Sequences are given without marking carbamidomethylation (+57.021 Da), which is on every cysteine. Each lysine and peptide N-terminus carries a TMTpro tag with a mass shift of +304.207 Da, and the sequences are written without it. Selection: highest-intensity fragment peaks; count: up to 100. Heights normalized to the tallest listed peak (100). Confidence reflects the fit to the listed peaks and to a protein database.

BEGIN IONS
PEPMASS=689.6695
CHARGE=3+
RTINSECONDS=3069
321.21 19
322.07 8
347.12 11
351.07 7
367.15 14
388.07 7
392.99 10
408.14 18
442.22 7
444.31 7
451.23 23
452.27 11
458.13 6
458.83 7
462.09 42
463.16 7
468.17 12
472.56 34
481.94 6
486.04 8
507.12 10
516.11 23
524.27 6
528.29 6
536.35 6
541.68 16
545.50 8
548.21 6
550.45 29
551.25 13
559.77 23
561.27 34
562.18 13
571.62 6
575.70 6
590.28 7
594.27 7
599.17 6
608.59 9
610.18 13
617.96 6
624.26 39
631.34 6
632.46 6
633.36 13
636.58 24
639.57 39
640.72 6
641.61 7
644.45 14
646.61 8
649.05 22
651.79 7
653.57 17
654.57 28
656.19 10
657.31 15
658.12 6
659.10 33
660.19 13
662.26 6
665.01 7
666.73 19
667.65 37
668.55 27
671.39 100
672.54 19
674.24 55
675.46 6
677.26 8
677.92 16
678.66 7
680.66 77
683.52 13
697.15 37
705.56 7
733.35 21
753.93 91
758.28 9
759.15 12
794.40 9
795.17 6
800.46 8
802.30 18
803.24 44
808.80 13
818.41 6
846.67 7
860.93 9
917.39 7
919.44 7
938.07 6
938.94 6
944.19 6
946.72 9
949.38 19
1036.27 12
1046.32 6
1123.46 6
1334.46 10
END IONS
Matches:
#1 HEEDESSFQLVDTAR	0.99
PTMs: only the fixed ones; Formula: C81[13C]7H136N22[15N]2O33; Calculated monoisotopic mass: 2065.9877 Da; Matched intensity: 37%; Protein's organism: Homo sapiens; Cleavage: one end was not made by the enzyme
Ion assignments: y3 (347.12); b4++ (408.14); b1 (442.22); y4 (462.09); y4 isotope (463.16); b5++ (472.56); b6++ (516.11); b7++ (559.77); y5 (561.27); b8-H2O++ (624.26); b8++ (633.36); y6-H2O (656.19); y6-NH3 (657.31); y6-NH3 isotope (658.12); y6 (674.24); b9++ (697.15); b10++ (753.93); b11-H2O++ (794.40); y7 (802.30); b11++ (803.24); b12++ (860.93); b5 (944.19); b14++ (946.72); y8 (949.38); y9 (1036.27); y10 (1123.46)

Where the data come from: The biological material was derived from Homo sapiens. The study asks how extracellular matrix remodelling in heart failure changes the RNA-binding protein hnRNPC, its localisation to the sarcomeric Z-disk, and alternative splicing. The proteomics part uses hnRNPC immunoprecipitation and TMT-labelled quantitative proteomics. The protease here was trypsin. Spectra from Orbitrap Fusion Lumos, fragmentation method CID. Expect fragment mass errors of up to 0.5 m/z.